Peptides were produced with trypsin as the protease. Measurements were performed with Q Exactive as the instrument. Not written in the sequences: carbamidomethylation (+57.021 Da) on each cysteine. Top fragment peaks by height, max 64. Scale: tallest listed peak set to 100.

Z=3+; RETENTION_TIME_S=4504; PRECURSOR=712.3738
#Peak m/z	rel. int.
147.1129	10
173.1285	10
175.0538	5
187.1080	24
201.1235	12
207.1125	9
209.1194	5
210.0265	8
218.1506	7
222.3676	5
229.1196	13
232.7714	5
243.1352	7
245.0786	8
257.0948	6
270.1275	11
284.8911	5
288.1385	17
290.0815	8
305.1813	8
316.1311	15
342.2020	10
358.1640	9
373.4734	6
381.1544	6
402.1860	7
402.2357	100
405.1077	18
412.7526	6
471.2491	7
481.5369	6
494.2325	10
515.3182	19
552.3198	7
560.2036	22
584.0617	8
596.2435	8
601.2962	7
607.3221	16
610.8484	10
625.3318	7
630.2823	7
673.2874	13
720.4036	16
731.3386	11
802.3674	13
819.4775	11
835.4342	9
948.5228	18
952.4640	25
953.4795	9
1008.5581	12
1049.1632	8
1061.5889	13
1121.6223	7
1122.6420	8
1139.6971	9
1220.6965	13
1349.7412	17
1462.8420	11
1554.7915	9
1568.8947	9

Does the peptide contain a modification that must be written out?
Yep: acetylation on the N-terminus.

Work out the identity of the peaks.
402.2357 y4, 560.2036 b4, 515.3182 y5, 405.1077 internal-CED, 288.1385 a2, 1349.7412 y12, 316.1311 b2, 673.2874 b5, 229.1196 internal-DI, 1220.6965 y11, 201.1235 y2-17, 1008.5581 y9, 1462.8420 y13, 342.2020 internal-DIL, 494.2325 internal-LDQH, 147.1129 y1, 610.8484 y11^2+, 245.0786 internal-ED, 290.0815 internal-CE, 305.1813 y3, 243.1352 internal-LE, 1121.6223 y10, 218.1506 y2, 552.3198 y10-18^2+, 381.1544 internal-DQH

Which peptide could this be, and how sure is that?
(+42.01)-ICEDILEVLDQHLIPSAK (prob. 90%)

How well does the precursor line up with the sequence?
Theoretical m/z 712.3733; mass error +0.7 ppm.

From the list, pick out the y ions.
y1, y2, y3, y4, y5, y9, y10, y11, y12 and y13.

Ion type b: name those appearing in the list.
b2, b4 and b5.